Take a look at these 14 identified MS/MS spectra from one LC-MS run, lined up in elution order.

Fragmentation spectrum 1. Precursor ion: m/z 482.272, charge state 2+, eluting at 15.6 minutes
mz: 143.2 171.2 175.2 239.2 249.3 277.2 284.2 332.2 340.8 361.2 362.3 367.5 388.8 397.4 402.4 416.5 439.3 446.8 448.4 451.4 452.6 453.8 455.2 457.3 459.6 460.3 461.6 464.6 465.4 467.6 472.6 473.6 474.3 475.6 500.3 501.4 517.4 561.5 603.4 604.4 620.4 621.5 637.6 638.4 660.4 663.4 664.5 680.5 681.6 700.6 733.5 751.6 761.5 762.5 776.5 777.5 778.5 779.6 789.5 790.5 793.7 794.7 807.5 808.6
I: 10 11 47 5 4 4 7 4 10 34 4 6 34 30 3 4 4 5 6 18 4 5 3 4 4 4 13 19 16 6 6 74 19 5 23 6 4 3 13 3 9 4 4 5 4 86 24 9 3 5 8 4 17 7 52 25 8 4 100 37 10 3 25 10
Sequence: GIIYRGER [0.99]
Species: Staphylococcus aureus; Measured neutral mass: 962.529 Da; Order not shown by the fragments: none
Annotation:
143.2: a2
171.2: b2
175.2: y1
284.2: b3
340.8: y5++
361.2: y3
362.3: y3 M+1
397.4: y6++
453.8: y7++
473.6: p-H2O++
500.3: y4-NH3
501.4: y4-NH3 M+1
517.4: y4
603.4: b5
604.4: b5 M+1
660.4: b6
663.4: y5-NH3
664.5: y5-NH3 M+1
680.5: y5
681.6: y5 M+1
761.5: a7
776.5: y6-NH3
777.5: y6-NH3 M+1
789.5: b7
790.5: b7 M+1

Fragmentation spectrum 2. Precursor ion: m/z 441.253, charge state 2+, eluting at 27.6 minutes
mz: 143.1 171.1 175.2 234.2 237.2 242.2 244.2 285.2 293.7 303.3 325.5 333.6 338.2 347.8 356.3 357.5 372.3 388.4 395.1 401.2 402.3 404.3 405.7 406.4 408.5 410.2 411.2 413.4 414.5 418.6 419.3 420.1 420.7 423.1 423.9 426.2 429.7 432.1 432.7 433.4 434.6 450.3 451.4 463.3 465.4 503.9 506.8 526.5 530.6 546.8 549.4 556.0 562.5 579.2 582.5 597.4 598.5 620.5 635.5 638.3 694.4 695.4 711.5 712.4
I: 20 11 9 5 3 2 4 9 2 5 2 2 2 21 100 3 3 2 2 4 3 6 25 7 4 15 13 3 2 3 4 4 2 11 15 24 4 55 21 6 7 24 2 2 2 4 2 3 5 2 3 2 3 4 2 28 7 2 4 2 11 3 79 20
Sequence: AVNFFKR [0.99]
Species: Staphylococcus aureus; Measured neutral mass: 880.491 Da; Order not shown by the fragments: none
Annotation:
143.1: a2
171.1: b2
175.2: y1
285.2: b3
303.3: y2
356.3: y5++
404.3: a4
405.7: y6++
432.1: p-H2O++
450.3: y3
451.4: y3 M+1
597.4: y4
598.5: y4 M+1
694.4: y5-NH3
695.4: y5-NH3 M+1
711.5: y5
712.4: y5 M+1

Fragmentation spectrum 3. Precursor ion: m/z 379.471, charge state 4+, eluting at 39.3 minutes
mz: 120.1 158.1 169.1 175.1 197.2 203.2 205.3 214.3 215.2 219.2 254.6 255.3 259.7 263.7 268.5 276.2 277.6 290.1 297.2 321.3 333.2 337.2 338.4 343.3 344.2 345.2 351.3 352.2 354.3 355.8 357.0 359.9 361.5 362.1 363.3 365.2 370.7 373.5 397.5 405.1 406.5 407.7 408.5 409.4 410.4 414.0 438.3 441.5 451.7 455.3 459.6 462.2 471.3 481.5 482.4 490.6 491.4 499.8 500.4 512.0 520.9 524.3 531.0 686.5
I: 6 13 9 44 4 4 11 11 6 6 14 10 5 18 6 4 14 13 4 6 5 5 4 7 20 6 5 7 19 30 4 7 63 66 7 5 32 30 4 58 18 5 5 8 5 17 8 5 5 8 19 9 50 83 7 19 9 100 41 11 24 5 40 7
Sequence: QKVVVFKPAIDDR [0.90]
Species: Staphylococcus aureus; Measured neutral mass: 1513.855 Da; Order not shown by the fragments: Q1-V4, P8-A9
Annotation:
120.1: imm. F
158.1: y1-NH3
175.1: y1
277.6: b5++ or b7+++
290.1: y2
351.3: b6++
354.3: y9+++
405.1: y3
406.5: b7-H2O++
407.7: y7++
409.4: b11+++
438.3: b4-NH3
455.3: b4
481.5: y8++
499.8: b9++
531.0: y9++
686.5: y6

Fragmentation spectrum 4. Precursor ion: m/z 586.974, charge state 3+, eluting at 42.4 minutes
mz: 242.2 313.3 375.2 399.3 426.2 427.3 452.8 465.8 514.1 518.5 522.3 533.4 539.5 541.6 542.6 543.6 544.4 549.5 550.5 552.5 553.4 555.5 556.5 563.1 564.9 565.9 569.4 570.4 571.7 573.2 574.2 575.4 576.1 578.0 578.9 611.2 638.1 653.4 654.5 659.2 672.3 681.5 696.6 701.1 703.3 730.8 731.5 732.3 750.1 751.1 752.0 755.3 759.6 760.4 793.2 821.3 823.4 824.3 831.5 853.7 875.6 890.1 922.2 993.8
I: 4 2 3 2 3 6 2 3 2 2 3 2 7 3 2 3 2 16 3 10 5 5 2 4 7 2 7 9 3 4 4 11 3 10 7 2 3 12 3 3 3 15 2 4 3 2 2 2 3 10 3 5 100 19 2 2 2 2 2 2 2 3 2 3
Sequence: LKGVSEYESININHR [0.99]
Species: Staphylococcus aureus; Measured neutral mass: 1757.900 Da; Order not shown by the fragments: G3-V4, S5-E8, S9-I10, N11-I12, N13-R15
Annotation:
242.2: b2
426.2: y3
427.3: y7++
522.3: y4-NH3
549.5: y14+++
653.4: y5
654.5: y5 M+1
681.5: y11++
759.6: y13++

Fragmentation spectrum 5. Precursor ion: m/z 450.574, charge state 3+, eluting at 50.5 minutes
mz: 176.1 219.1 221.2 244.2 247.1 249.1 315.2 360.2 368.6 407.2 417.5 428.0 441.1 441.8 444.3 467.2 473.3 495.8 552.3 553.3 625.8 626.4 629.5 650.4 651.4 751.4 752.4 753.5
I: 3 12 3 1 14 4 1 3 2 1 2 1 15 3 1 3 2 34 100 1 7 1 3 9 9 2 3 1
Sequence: VFIGGTDIEKDR [0.90]
Species: Staphylococcus aureus; Measured neutral mass: 1348.700 Da; Order not shown by the fragments: G4-R12
Annotation:
219.1: a2
247.1: b2
360.2: b3
495.8: y9++
552.3: y10++
625.8: y11++

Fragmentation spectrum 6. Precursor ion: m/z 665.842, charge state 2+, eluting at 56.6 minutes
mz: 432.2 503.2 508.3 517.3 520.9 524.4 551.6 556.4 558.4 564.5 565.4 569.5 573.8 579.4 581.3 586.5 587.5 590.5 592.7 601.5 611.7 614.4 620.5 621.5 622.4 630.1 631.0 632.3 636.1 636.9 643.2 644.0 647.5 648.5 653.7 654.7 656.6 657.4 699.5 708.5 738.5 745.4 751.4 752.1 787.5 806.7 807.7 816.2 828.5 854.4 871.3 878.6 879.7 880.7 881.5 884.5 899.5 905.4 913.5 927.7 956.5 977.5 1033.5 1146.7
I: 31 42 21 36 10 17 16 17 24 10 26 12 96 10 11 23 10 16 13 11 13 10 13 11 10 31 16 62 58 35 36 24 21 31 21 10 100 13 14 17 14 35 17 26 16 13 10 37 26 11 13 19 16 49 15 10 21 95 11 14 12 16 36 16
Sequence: ALLQC[Carbamidomethyl]IEAGNNK [0.99]
Species: Staphylococcus aureus; Measured neutral mass: 1329.669 Da; Order not shown by the fragments: A1-L2, N10-K12
Annotation:
432.2: y4
503.2: y5
517.3: y9++
558.4: a5
573.8: y10++
586.5: b5
587.5: b5 M+1
632.3: y6
656.6: p-H2O++
699.5: b6
745.4: y7
828.5: b7
899.5: b8
905.4: y8
956.5: b9
1033.5: y9
1146.7: y10

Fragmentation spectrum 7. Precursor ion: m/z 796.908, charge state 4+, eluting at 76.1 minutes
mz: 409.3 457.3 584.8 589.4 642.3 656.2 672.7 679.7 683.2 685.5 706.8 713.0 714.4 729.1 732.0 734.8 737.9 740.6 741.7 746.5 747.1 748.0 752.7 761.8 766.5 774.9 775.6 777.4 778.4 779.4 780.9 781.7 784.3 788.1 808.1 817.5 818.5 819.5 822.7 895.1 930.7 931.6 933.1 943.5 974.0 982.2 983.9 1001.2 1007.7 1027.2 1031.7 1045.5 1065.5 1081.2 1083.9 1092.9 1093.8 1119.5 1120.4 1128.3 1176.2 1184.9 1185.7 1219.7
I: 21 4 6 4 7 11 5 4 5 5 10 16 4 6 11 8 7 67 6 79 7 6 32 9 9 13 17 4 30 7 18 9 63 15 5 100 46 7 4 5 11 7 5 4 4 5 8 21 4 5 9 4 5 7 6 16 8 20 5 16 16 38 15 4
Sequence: AIGSENKDKLYEEHHLTSTTLPMIDTIK [0.99]
Species: Staphylococcus aureus; Measured neutral mass: 3183.603 Da; Order not shown by the fragments: A1-I2, G3-D8, L10-H14, H15-L16, T17-S18, P22-M23, I24-K28
Annotation:
409.3: y7++
589.4: y5
656.2: y17+++ or b17+++
752.7: b20+++
808.1: b14++
817.5: y7
818.5: y7 M+1
930.7: y8
931.6: y8 M+1
933.1: b16++
943.5: b9
983.9: y17++ or b17++
1001.2: y26+++
1027.2: b18++
1031.7: y9
1128.3: b20++
1184.9: b21++
1185.7: y20++

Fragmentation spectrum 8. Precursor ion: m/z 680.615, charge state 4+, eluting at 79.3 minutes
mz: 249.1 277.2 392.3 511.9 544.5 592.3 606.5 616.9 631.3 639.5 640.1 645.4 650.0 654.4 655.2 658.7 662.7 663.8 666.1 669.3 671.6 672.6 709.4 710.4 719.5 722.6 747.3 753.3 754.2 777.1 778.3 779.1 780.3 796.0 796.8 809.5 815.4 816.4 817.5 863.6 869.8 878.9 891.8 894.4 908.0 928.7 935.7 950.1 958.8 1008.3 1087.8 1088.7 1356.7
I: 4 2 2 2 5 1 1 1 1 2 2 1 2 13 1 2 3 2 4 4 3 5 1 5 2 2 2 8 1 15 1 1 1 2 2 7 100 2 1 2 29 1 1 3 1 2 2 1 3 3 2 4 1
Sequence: IYDAELVETNKINEPGTIIETTKK [0.99]
Species: Staphylococcus aureus; Measured neutral mass: 2718.431 Da; Order not shown by the fragments: E8-I12, N13-E14, P15-K24
Annotation:
249.1: a2
277.2: b2
544.5: y10++
666.1: y12++
672.6: y18+++
710.4: y19+++
753.3: y20+++
777.1: y21+++
815.4: y22+++
869.8: y23+++
958.8: y17++
1008.3: y18++
1087.8: y10

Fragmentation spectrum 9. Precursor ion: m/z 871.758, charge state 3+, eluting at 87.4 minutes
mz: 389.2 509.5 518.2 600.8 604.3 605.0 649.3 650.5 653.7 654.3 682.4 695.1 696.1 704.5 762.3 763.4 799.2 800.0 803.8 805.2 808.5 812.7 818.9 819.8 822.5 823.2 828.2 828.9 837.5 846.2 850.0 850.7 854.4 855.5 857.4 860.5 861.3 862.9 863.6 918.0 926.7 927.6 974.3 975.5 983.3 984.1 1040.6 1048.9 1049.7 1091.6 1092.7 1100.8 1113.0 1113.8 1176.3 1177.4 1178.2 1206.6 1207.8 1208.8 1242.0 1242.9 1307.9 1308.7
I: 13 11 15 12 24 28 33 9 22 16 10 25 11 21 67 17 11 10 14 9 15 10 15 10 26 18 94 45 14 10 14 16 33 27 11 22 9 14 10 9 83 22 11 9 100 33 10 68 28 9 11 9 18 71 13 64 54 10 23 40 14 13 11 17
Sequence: VVGEHHFQTGDVTDTDLIMEKEL [0.99]
Species: Staphylococcus aureus; Measured neutral mass: 2612.252 Da; Order not shown by the fragments: V1-G10, V12-T13, D16-L17
Annotation:
389.2: y3
518.2: y4
604.3: b11++
649.3: y5
650.5: y5 M+1
704.5: b13++
762.3: y6
763.4: y6 M+1
812.7: b15++
828.2: b22+++
926.7: b17++
983.3: b18++
1048.9: b19++
1091.6: y9
1092.7: b10
1113.0: b20++
1177.4: b21++
1206.6: y10
1242.0: b22++

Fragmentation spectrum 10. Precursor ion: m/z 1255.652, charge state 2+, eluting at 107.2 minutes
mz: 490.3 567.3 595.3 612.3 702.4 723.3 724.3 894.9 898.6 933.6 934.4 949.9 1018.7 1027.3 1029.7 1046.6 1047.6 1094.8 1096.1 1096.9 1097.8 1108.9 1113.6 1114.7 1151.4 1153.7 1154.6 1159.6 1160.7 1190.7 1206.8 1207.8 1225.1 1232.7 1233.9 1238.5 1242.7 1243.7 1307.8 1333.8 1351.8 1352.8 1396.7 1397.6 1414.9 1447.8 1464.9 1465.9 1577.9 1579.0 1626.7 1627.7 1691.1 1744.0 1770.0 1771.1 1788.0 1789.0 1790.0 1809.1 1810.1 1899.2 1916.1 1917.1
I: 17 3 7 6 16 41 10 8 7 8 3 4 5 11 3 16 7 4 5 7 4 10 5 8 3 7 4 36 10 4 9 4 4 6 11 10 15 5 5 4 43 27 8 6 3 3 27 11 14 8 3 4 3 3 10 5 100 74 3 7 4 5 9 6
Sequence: MYYHQPLLLTPGPTPVPDAIMR [0.99]
Species: Staphylococcus aureus; Measured neutral mass: 2509.289 Da; Order not shown by the fragments: M1-Y2, T10-P11, P13-T14, P15-V16, P17-D18, A19-R22
Annotation:
490.3: y4
567.3: a4
595.3: b4
702.4: y6
723.3: b5
724.3: b5 M+1
894.9: y17++
898.6: y8
933.6: b7
934.4: b7 M+1
1027.3: y19++
1029.7: b8-NH3
1046.6: b8
1047.6: b8 M+1
1108.9: y20++
1153.7: y11
1154.6: y11 M+1
1159.6: b9
1160.7: b9 M+1
1242.7: b10-H2O
1333.8: y13-H2O
1351.8: y13
1352.8: y13 M+1
1396.7: b12-H2O
1414.9: b12
1447.8: y14-NH3
1464.9: y14
1465.9: y14 M+1
1577.9: y15
1579.0: y15 M+1
1691.1: y16
1770.0: y17-H2O
1788.0: y17
1789.0: y17 M+1
1809.1: b16
1810.1: b16 M+1
1899.2: y18-NH3
1916.1: y18
1917.1: y18 M+1

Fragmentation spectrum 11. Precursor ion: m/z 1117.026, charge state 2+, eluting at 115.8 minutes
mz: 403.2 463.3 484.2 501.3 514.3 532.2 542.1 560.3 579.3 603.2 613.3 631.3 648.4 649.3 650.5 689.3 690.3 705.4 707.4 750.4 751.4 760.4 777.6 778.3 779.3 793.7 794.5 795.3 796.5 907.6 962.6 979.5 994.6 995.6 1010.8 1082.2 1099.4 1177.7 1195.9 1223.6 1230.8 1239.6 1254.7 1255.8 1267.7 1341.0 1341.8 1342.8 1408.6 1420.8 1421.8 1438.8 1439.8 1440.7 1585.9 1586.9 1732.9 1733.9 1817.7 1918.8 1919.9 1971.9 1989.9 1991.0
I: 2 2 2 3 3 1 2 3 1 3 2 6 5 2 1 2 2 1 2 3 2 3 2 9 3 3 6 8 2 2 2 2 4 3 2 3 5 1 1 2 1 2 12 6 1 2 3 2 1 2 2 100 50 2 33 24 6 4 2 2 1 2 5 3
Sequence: AEDNAFFPSPYSLSQYTAPK [0.99]
Species: Staphylococcus aureus; Measured neutral mass: 2232.037 Da; Order not shown by the fragments: A1-A5, P10-Y11, S12-L13, Y16-A18, P19-K20
Annotation:
484.2: b5-NH3
501.3: b5
579.3: y5
631.3: b6-NH3
648.4: b6
649.3: b6 M+1
707.4: y6
778.3: b7-NH3
779.3: b7-NH3 M+1
793.7: y14++
794.5: y7
795.3: b7
796.5: b7 M+1
994.6: y9
995.6: y9 M+1
1239.6: b11
1254.7: y11
1255.8: y11 M+1
1341.8: y12
1342.8: y12 M+1
1420.8: y13-H2O
1438.8: y13
1585.9: y14
1586.9: y14 M+1
1732.9: y15
1733.9: y15 M+1
1989.9: b18
1991.0: b18 M+1

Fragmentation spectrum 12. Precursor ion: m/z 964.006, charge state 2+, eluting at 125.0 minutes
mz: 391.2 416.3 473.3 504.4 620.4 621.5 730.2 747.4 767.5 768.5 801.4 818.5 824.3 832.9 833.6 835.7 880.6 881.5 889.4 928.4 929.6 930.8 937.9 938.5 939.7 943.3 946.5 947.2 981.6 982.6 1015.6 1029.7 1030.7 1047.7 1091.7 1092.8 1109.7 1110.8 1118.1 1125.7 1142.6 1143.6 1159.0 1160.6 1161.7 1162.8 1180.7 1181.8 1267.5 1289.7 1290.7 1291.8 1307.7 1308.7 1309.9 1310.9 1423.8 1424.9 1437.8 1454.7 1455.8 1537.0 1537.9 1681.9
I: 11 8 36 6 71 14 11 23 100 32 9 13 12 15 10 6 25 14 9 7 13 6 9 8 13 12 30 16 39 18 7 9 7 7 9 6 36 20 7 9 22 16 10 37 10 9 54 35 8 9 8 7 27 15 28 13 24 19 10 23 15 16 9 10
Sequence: VYQLNEAQTLFFGGLAR [0.99]
Species: Staphylococcus aureus; Measured neutral mass: 1925.997 Da; Order not shown by the fragments: V1-Y2, N5-E6, G14-L15, A16-R17
Annotation:
391.2: b3
416.3: y4
473.3: y5
504.4: b4
620.4: y6
621.5: y6 M+1
747.4: b6
767.5: y7
768.5: y7 M+1
801.4: b7-NH3
818.5: b7
832.9: y15++
880.6: y8
881.5: y8 M+1
928.4: b8-H2O
929.6: b8-NH3
946.5: b8
981.6: y9
982.6: y9 M+1
1047.7: b9
1091.7: y10-H2O
1092.8: y10-H2O M+1
1109.7: y10
1110.8: y10 M+1
1142.6: b10-H2O
1160.6: b10
1161.7: b10 M+1
1180.7: y11
1181.8: y11 M+1
1289.7: b11-H2O
1290.7: b11-H2O M+1
1307.7: b11
1308.7: b11 M+1
1423.8: y13
1424.9: y13 M+1
1437.8: b12-NH3
1454.7: b12
1455.8: b12 M+1
1681.9: b15

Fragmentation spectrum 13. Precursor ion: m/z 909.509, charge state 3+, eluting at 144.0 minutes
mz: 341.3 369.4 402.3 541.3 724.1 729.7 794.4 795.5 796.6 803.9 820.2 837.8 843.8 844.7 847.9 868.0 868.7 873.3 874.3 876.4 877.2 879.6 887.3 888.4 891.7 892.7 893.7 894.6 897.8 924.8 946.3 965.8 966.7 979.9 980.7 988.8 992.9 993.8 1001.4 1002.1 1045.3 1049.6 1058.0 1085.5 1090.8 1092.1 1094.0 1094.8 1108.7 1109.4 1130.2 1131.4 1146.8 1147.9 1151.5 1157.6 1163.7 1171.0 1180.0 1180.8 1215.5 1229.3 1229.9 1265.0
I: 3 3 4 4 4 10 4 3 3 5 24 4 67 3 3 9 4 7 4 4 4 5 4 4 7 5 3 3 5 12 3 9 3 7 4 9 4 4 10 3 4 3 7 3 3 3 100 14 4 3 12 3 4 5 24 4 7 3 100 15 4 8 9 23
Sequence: VVAVGDPIQIEPVVTLESHLIDNIR [0.90]
Species: Staphylococcus aureus; Measured neutral mass: 2725.505 Da; Order not shown by the fragments: E11-D22, N23-R25
Annotation:
369.4: b4
402.3: y3
541.3: b6
729.7: y19+++
820.2: y22+++
843.8: y23+++
868.0: y15++
879.6: b9
924.8: y16++
988.8: y17++
1045.3: y18++
1094.0: y19++
1151.5: y20++
1180.0: y21++
1229.3: y22++
1265.0: y23++

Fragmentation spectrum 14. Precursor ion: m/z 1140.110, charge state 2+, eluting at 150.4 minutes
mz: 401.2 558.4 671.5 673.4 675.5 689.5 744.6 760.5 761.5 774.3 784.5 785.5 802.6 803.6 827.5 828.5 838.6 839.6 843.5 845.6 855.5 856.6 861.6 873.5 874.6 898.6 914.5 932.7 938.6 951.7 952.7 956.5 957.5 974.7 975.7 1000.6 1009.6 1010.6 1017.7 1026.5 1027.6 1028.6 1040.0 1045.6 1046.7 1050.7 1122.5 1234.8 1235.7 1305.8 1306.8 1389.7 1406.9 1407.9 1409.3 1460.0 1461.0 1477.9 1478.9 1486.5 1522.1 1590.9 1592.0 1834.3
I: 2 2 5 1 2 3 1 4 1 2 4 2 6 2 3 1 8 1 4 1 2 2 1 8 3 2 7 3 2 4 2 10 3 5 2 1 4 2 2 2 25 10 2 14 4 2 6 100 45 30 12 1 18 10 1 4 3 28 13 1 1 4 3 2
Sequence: EFGIELIATAPSVIYQC[Carbamidomethyl]VLR [0.90]
Species: Staphylococcus aureus; Measured neutral mass: 2278.205 Da; Order not shown by the fragments: E1-L6, P11-S12, Q16-R20
Annotation:
671.5: b6-H2O
675.5: y5
689.5: b6
784.5: b7-H2O
785.5: b7-H2O M+1
802.6: b7
803.6: b7 M+1
838.6: y6
839.6: y6 M+1
855.5: b8-H2O
856.6: b8-H2O M+1
873.5: b8
874.6: b8 M+1
951.7: y7
952.7: y7 M+1
956.5: b9-H2O
957.5: b9-H2O M+1
974.7: b9
975.7: b9 M+1
1027.6: b10-H2O
1028.6: b10-H2O M+1
1045.6: b10
1046.7: b10 M+1
1050.7: y8
1234.8: y10
1235.7: y10 M+1
1305.8: y11
1306.8: y11 M+1
1406.9: y12
1407.9: y12 M+1
1460.0: y13-H2O
1477.9: y13
1478.9: y13 M+1
1590.9: y14
1592.0: y14 M+1

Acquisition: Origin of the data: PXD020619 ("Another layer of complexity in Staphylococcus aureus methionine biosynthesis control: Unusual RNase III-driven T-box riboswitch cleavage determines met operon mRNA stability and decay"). The sample was obtained from Staphylococcus aureus subsp. aureus str. Newman. Digestion was done with trypsin. The technique used to fragment the peptides was CID. Fragment m/z values are accurate only to about 0.5.